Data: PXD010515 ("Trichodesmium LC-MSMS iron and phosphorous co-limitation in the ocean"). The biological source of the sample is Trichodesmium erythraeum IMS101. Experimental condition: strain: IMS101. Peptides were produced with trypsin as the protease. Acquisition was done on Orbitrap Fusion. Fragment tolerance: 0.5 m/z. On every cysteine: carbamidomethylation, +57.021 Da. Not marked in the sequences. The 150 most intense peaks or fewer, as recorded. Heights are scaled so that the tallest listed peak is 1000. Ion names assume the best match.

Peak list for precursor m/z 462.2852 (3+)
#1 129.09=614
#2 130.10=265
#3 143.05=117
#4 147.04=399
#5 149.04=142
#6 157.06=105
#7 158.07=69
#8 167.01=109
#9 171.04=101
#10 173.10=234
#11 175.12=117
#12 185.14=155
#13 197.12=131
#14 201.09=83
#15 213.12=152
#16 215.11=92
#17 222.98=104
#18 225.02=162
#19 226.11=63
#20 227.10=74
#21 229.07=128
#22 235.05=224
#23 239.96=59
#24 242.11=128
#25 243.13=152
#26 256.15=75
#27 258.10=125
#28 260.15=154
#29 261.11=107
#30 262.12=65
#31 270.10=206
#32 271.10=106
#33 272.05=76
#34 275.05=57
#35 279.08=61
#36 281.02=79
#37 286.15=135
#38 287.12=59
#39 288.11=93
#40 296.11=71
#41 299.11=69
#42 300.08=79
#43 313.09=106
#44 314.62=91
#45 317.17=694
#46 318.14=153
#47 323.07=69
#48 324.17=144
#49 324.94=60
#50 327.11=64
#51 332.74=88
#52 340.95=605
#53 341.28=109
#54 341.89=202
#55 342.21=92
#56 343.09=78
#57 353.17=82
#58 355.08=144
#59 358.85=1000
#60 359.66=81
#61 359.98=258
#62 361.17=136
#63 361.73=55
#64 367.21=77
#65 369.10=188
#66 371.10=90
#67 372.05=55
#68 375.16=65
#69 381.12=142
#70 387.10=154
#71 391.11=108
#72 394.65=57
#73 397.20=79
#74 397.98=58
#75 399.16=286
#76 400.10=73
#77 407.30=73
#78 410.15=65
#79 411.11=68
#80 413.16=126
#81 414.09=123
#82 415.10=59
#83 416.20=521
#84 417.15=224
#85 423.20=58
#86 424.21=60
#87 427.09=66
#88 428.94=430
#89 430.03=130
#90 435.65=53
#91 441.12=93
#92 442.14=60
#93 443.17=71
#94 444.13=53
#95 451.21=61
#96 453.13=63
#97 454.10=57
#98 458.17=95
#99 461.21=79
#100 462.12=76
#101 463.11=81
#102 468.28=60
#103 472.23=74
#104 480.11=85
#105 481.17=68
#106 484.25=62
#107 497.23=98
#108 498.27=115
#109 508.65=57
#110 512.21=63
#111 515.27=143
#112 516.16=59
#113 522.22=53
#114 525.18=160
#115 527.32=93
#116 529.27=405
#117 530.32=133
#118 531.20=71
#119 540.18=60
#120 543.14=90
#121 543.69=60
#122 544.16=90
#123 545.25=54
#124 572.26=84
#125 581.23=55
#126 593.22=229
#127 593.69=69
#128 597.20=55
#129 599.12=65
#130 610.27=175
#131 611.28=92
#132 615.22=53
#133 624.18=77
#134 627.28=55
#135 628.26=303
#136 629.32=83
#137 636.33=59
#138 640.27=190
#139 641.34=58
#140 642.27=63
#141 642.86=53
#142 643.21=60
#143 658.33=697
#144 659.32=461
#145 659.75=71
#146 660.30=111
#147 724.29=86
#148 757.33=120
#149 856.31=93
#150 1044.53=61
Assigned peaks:
- y1 +K, 147.04
- y2 +I, 260.15
- y3 +G, 317.17
- y4 +V, 416.20
- y5 +L, 529.27
- y6 +E, 658.33
- y7 +V, 757.33
- y10 +GET, 1044.53
- y11^2 +V, 572.26
- y12^2 +K, 636.33
- b2 +IK, 242.11
- b3 +V, 341.28
- b3^2, 171.04
- b5 +GE, 527.32
- b6 +T, 628.26
- b6^2, 314.62
- b8 +VE, 856.31
- b8^2, 428.94
- y1-H2O, 129.09
- y2-NH3, 243.13
- y3-H2O, 299.11
- y3-NH3, 300.08
- y4-NH3, 399.16
- b3-NH3, 324.17
- y4-NH3 M+1, 400.10
- y5 M+1, 530.32
- b6 M+1, 629.32
Proposed peptides:
1. IKVGETVELVGIK	99%
Chemical formula: C63H113N15O19; Error: +0.0 ppm; Cleavages seen: 11 of 12; Protein match: Elongation factor Tu (tuf, Q118Z2); Protein positions: 247-259; Species: Trichodesmium erythraeum